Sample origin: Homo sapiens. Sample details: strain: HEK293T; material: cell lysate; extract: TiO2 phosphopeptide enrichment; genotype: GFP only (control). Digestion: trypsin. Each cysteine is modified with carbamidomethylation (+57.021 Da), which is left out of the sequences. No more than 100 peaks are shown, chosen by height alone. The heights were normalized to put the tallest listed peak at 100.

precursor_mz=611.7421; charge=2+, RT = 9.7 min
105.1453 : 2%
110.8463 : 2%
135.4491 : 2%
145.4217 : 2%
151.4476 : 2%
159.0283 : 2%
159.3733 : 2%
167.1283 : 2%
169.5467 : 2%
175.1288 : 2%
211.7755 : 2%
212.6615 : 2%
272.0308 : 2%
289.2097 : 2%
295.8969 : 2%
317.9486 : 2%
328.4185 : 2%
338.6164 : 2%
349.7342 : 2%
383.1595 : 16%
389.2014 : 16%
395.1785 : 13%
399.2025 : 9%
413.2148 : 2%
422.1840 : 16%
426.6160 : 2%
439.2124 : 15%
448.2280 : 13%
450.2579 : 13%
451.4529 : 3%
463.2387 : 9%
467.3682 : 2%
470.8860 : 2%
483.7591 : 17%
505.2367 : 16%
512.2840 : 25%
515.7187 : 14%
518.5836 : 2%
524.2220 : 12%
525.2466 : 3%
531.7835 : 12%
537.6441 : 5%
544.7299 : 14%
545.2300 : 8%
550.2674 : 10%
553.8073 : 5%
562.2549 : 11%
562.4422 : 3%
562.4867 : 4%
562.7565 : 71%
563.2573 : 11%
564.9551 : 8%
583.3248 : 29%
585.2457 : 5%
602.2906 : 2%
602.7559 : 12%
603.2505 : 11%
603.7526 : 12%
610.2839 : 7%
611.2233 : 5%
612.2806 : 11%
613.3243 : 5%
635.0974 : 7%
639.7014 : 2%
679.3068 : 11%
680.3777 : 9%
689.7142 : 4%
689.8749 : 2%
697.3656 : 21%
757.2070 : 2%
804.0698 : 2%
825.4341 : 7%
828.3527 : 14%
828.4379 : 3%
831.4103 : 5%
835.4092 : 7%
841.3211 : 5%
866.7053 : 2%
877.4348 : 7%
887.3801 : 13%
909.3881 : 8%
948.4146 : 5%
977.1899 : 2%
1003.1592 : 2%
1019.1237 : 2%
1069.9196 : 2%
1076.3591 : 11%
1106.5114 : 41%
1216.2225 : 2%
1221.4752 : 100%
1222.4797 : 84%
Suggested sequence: DDS(ph)QNAIDHK [high]
Modifications: phosphorylation on S3 | Elemental formula: C45H72N15O23P | Calculated monoisotopic mass: 1221.4663 Da | Precursor error: +2.7 ppm | Share of listed intensity explained: 32% | Observed mass: 1221.470 Da | Stretches of unproven order: D1-S3, D8-H9
Interpreted peaks: y3 (399.2025); y4 (512.2840); y5 (583.3248); y6 (697.3656); y7 (825.4341); y7++ (413.2148); b9 (1076.3591); y9-H3PO4++ (505.2367); b8-H3PO4 (841.3211); precursor-H3PO4++ (562.7565); precursor (1222.4797); precursor-H3PO4++ 13C (563.2573)